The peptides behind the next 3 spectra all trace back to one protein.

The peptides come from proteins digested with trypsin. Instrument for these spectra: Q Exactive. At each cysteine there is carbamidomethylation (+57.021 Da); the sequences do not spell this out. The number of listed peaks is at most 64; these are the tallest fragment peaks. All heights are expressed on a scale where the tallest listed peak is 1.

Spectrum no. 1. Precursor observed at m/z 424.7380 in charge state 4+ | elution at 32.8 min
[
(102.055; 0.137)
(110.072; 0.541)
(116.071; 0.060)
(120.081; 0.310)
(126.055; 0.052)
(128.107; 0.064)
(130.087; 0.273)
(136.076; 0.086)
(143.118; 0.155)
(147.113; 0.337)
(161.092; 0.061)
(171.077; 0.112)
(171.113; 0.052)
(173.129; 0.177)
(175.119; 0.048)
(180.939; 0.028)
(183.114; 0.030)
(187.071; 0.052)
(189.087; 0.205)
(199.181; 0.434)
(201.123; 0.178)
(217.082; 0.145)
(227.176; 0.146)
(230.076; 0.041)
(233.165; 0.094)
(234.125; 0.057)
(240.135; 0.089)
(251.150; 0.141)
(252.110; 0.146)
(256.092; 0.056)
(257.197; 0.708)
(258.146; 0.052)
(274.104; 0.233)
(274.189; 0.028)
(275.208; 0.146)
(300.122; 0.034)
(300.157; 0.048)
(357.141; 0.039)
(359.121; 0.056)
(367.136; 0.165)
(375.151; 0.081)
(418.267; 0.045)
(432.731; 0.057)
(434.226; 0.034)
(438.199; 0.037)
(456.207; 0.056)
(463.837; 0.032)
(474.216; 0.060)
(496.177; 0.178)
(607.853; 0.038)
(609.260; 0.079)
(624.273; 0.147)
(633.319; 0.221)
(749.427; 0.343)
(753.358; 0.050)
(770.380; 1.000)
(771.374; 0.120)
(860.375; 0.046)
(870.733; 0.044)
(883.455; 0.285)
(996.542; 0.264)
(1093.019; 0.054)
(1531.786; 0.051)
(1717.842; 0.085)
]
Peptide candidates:
1. VTSEGIILIHNDEKK (confidence 99%)
Assignments:
* 770.380 = y6
* 257.197 = y2-H2O
* 110.072 = imm. H
* 147.113 = y1
* 883.455 = y7
* 130.087 = y1-NH3
* 996.542 = y8
* 274.104 = int(SEG)
* 633.319 = y5
* 201.123 = b2
* 496.177 = int(HNDE)
* 173.129 = a2
* 367.136 = int(HND)
* 275.208 = y2
* 102.055 = imm. E
* 375.151 = int(TSEG)
* 474.216 = b5
* 456.207 = b5-H2O
* 256.092 = int(SEG-H2O)
* 359.121 = int(NDE)
* 1531.786 = b14-H2O
* 753.358 = y6-NH3
* 300.157 = int(EGI)
* 183.114 = b2-H2O

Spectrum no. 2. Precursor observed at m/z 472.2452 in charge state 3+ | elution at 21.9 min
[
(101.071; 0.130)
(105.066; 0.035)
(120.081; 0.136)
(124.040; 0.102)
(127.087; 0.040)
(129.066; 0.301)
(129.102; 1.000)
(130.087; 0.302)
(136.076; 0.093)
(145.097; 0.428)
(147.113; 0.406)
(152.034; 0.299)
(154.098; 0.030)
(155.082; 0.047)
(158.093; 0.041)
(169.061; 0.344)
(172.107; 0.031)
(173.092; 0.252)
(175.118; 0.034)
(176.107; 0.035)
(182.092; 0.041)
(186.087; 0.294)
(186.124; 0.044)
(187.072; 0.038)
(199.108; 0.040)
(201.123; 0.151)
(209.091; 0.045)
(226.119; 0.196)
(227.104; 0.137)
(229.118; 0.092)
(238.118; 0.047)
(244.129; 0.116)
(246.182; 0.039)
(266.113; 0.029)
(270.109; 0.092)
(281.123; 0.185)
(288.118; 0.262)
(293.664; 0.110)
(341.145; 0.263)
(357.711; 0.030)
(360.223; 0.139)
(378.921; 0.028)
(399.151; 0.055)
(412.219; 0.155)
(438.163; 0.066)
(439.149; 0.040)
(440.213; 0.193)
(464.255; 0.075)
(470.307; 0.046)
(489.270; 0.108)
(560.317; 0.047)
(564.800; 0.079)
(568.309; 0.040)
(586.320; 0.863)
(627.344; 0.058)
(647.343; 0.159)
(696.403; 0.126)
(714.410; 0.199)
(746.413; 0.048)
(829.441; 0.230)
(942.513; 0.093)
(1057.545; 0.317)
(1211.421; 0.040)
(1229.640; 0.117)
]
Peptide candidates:
1. GQTADLDKPENVK (confidence 99%)
Assignments:
* 129.102 = y1-H2O
* 586.320 = y5
* 145.097 = int(TA-CO)
* 147.113 = y1
* 169.061 = b2-NH3
* 1057.545 = y9
* 130.087 = y1-NH3
* 186.087 = b2
* 341.145 = b4-NH3
* 288.118 = int(TAD)
* 173.092 = int(TA)
* 829.441 = y7
* 714.410 = y6
* 440.213 = int(PENV)
* 201.123 = int(DL-CO)
* 360.223 = y3
* 227.104 = int(PE)
* 101.071 = imm. Q
* 696.403 = y6-H2O
* 1229.640 = y11
* 244.129 = int(DK)
* 293.664 = y5++
* 489.270 = y4
* 270.109 = b3-NH3
* 229.118 = int(DL)
* 564.800 = y10++
* 155.082 = int(TA-H2O)
* 209.091 = int(PE-H2O)
* 158.093 = a2
* 199.108 = int(PE-CO)
* 568.309 = y5-H2O
* 246.182 = y2
* 187.072 = int(AD)
* 357.711 = y6++

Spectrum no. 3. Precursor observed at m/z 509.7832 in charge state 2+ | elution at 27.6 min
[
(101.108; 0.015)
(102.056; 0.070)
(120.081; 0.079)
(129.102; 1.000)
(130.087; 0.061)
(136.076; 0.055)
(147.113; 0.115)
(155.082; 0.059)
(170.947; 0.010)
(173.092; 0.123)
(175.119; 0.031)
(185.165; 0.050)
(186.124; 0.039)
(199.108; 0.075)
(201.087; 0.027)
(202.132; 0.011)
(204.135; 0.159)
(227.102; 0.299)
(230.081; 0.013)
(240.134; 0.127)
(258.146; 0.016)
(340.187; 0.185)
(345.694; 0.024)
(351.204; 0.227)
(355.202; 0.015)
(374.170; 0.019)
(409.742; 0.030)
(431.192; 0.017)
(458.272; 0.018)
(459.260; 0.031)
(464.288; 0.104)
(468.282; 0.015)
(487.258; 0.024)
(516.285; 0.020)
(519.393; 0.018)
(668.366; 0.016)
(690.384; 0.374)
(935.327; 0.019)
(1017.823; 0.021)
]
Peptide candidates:
1. AEKPEIFGK (confidence 99%)
Assignments:
* 129.102 = y1-H2O
* 690.384 = y6
* 351.204 = y3
* 340.187 = int(PEI)
* 204.135 = y2
* 173.092 = a2
* 147.113 = y1
* 464.288 = y4
* 120.081 = imm. F
* 102.056 = imm. E
* 130.087 = y1-NH3
* 186.124 = y2-H2O
* 409.742 = y7++
* 201.087 = b2
* 345.694 = y6++
* 487.258 = int(PEIF)
* 668.366 = b6
* 468.282 = int(KPEI)
* 101.108 = imm. K

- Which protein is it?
  Elongation factor Ts (tsf, S6A8Y3, Treponema pedis).

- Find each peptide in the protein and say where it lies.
  VTSEGIILIHNDEKK (55-69), AEKPEIFGK (160-168), GQTADLDKPENVK (209-221).

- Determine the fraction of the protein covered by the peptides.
  37 of 280 residues; coverage 13%.